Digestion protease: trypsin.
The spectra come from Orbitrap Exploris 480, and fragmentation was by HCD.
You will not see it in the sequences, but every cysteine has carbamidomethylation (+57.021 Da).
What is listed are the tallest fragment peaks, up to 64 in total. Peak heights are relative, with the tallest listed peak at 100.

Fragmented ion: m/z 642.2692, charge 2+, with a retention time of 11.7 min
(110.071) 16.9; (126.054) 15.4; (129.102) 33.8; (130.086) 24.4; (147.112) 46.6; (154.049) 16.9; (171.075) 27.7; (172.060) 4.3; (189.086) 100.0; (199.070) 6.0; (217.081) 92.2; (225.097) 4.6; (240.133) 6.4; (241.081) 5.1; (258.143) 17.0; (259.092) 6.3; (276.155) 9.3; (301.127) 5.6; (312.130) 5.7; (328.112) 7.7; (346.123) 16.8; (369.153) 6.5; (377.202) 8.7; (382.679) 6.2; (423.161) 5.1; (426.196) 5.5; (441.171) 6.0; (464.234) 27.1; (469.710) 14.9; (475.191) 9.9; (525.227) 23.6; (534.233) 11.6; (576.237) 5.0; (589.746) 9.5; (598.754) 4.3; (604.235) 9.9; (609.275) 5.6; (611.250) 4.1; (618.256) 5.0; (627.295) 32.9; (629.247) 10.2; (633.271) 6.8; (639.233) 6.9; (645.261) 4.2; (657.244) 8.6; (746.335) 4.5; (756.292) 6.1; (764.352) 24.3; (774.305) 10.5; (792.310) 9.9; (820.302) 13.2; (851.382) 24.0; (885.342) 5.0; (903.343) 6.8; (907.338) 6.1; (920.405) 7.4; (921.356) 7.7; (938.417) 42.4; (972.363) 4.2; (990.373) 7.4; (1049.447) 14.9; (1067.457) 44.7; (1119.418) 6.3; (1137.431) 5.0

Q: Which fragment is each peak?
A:
* 147.112 = y1
* 276.155 = y2
* 377.202 = y3
* 464.234 = y4
* 627.295 = y5
* 764.352 = y6
* 382.679 = y6++
* 851.382 = y7
* 426.196 = y7++
* 938.417 = y8
* 469.710 = y8++
* 1067.457 = y9
* 534.233 = y9++
* 598.754 = y10++
* 217.081 = b2
* 346.123 = b3
* 657.244 = b6
* 820.302 = b7
* 907.338 = b8
* 1137.431 = b10
* 129.102 = y1-H2O
* 130.086 = y1-NH3
* 258.143 = y2-H2O
* 920.405 = y8-H2O
* 1049.447 = y9-H2O
* 525.227 = y9-H2O++
* 589.746 = y10-H2O++
* 199.070 = b2-H2O
* 328.112 = b3-H2O
* 639.233 = b6-H2O
* 990.373 = b9-H2O
* 1119.418 = b10-H2O
* 189.086 = a2
* 629.247 = a6
* 792.310 = a7
* 633.271 = precursor-H2O++
* 225.097 = int. SH
* 241.081 = int. EE-H2O
* 259.092 = int. EE
* 301.127 = int. HY
* 312.130 = int. SSH
* 441.171 = int. ESSH
* 475.191 = int. SSHY
* 110.071 = imm. H

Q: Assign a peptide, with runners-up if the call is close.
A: {"SEESSHYSTEK": 0.99}